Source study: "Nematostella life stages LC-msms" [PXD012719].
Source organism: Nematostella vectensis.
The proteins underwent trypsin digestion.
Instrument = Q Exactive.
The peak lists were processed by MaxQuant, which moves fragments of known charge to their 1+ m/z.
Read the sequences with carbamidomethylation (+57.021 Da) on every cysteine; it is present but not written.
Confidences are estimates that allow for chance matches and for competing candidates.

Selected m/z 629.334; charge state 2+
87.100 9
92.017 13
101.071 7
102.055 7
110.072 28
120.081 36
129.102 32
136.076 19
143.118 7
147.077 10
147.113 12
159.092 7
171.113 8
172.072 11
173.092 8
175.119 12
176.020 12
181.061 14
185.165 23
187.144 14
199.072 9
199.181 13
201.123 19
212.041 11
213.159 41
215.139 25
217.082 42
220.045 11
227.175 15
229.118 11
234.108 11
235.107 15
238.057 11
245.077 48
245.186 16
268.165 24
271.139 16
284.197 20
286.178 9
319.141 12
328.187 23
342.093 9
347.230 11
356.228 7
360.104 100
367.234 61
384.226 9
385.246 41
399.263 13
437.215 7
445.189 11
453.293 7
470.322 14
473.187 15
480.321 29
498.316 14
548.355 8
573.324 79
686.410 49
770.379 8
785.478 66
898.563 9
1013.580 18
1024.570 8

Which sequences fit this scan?
DEDIVLPESLK, probability 99%

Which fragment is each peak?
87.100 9 n/a
92.017 13 n/a
101.071 7 n/a
102.055 7 Imm-E
110.072 28 n/a
120.081 36 n/a
129.102 32 y1-H2O
136.076 19 n/a
143.118 7 n/a
147.077 10 n/a
147.113 12 y1
159.092 7 n/a
171.113 8 n/a
172.072 11 n/a
173.092 8 n/a
175.119 12 n/a
176.020 12 n/a
181.061 14 n/a
185.165 23 n/a
187.144 14 n/a
199.072 9 n/a
199.181 13 n/a
201.123 19 n/a
212.041 11 n/a
213.159 41 n/a
215.139 25 n/a
217.082 42 a2
220.045 11 n/a
227.175 15 n/a
229.118 11 n/a
234.108 11 n/a
235.107 15 n/a
238.057 11 n/a
245.077 48 b2
245.186 16 n/a
268.165 24 n/a
271.139 16 n/a
284.197 20 n/a
286.178 9 n/a
319.141 12 n/a
328.187 23 internal DIV
342.093 9 b3-H2O
347.230 11 y3
356.228 7 n/a
360.104 100 b3
367.234 61 n/a
384.226 9 n/a
385.246 41 n/a
399.263 13 n/a
437.215 7 n/a
445.189 11 n/a
453.293 7 n/a
470.322 14 n/a
473.187 15 b4
480.321 29 n/a
498.316 14 n/a
548.355 8 n/a
573.324 79 y5
686.410 49 y6
770.379 8 n/a
785.478 66 y7
898.563 9 y8
1013.580 18 y9
1024.570 8 n/a